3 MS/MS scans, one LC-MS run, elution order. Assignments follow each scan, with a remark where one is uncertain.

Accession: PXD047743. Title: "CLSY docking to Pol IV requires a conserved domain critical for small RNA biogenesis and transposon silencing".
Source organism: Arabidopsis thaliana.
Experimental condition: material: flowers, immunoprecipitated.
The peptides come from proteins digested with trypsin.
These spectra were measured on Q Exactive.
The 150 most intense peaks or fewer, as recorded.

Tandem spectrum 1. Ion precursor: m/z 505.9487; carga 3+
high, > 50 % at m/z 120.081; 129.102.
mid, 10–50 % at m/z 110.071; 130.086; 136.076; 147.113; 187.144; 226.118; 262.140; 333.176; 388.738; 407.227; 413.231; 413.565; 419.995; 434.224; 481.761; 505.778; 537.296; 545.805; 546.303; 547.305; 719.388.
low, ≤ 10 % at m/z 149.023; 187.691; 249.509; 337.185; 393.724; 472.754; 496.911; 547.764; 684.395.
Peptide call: KTRYAAALFSYPK (weak, 55%)
Assignments: 129.102 -> y_1-H2O; 120.081 -> immonium F; 413.231 -> y_7^2; 147.113 -> y_1; 407.227 -> y_3; 130.086 -> y_1-NH3; 136.076 -> immonium Y

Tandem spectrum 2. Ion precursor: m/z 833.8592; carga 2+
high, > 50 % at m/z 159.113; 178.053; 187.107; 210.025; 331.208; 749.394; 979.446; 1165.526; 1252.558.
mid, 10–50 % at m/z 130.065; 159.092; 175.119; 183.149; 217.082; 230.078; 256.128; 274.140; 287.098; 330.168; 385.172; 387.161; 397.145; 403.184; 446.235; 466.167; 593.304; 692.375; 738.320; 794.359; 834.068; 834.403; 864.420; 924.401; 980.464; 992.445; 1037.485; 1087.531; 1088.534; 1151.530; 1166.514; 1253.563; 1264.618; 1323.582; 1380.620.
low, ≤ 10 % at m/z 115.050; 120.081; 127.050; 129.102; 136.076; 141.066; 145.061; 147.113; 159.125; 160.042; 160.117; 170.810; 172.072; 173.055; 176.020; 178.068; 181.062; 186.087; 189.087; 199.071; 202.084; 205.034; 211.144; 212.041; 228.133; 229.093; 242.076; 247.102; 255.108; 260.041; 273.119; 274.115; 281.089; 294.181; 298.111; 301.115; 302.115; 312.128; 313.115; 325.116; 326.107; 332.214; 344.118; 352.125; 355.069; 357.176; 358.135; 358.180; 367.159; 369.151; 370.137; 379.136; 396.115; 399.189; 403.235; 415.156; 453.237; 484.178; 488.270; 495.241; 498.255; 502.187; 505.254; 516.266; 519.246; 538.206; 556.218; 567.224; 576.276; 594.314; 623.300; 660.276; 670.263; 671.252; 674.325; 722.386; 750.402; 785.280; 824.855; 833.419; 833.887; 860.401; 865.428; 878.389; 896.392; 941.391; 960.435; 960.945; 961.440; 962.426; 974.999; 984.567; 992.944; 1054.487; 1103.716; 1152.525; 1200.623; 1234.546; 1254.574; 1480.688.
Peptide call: no confident match

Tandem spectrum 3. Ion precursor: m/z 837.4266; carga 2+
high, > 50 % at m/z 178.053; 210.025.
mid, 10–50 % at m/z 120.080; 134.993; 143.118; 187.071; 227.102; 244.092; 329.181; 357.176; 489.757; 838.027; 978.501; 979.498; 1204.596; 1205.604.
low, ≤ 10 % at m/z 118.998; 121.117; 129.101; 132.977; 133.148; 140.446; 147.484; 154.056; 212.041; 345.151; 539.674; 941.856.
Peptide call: DAGILPEPEVDLFMK (strong, 90%)
Mods: none; Precursor error: +0.3 ppm; Backbone bonds with an ion: 5 of 14
Assignments: 1204.596 -> y_10; 244.092 -> b_3; 357.176 -> b_4; 329.181 -> a_4; 978.501 -> y_8; 1205.604 -> y_10 13C; 979.498 -> y_8 13C; 187.071 -> b_2; 489.757 -> y_8^2; 120.080 -> immonium F; 129.101 -> y_1-H2O